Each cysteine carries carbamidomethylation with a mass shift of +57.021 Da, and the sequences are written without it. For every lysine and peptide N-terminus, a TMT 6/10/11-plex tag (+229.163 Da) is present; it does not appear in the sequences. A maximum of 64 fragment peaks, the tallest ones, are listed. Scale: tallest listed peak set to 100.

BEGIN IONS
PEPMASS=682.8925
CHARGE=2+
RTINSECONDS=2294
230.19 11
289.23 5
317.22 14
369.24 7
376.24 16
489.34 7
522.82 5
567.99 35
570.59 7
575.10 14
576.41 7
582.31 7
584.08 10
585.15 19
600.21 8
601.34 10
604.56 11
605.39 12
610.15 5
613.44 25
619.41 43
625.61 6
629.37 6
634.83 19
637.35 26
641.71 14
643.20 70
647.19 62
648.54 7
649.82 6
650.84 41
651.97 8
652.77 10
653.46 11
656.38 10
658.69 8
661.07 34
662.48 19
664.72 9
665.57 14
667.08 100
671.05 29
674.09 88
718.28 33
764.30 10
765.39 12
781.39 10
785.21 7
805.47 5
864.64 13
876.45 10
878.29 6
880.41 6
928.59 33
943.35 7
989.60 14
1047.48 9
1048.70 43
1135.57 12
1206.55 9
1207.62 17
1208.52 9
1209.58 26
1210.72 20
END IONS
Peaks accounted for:
y1+ 376.24
y2+ 489.34
y4+ 647.19
b5+ 718.28
b6+ 805.47
b7+ 876.45
b8+ 989.60
y4-H2O+ 629.37
b4-H2O+ 585.15
parent-H2O++ 674.09
Putative peptide: GSTQDSAIK 90%
Modifications: only the fixed ones
Matched intensity: 22%
Bond coverage: 4 of 8
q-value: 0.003
Organism: Homo sapiens
Measured neutral mass: 1363.770 Da
Order taken from the database: G1-D5

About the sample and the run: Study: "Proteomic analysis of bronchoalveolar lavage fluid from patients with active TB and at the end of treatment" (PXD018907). Biological source: Homo sapiens. Conditions of this sample: material: bronchoalveolar lavage fluid supernatant; mixed groups: active TB pretreatment and end of treatment in one TMT set; extract: albumin and IgG depleted, C18 StageTip fractionated peptides; fraction: fraction 3. Enzyme: trypsin. Note that the data were acquired on Orbitrap Fusion Lumos with CID fragmentation. The fragment scans are low resolution (about ±0.5 m/z).